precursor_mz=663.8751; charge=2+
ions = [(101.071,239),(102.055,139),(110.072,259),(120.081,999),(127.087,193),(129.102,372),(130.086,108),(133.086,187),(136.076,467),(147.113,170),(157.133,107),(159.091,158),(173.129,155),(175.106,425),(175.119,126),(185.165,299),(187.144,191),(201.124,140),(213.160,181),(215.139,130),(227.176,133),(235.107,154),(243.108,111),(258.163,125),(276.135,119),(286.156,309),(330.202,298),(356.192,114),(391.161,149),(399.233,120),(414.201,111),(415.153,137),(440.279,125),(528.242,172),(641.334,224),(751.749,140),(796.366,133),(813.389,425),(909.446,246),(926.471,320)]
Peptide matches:
#1 VWINQGDIILVG [high, 99%]
Mods: none
Elemental formula: C62H99N15O17
Error: +1.0 ppm
Explained intensity: 34%
Bonds covered: 6 of 11
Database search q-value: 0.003
Species: Drosophila melanogaster
Cleavage: one end was not made by the enzyme
Order not shown by the fragments: V1-W2, N4-Q5, G6-D7, V11-G12
Peak annotations:
m/z 101.071: imm. Q
m/z 159.091: imm. W
m/z 175.106: y2
m/z 258.163: a2
m/z 286.156: b2
m/z 356.192: internal INQ
m/z 399.233: b3
m/z 415.153: internal NQGD
m/z 641.334: b5
m/z 796.366: b7-NH3
m/z 813.389: b7
m/z 909.446: b8-NH3
m/z 926.471: b8

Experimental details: Source organism: Drosophila melanogaster. Proteolytic enzyme: trypsin. Acquisition details: instrument Q Exactive, fragmentation HCD.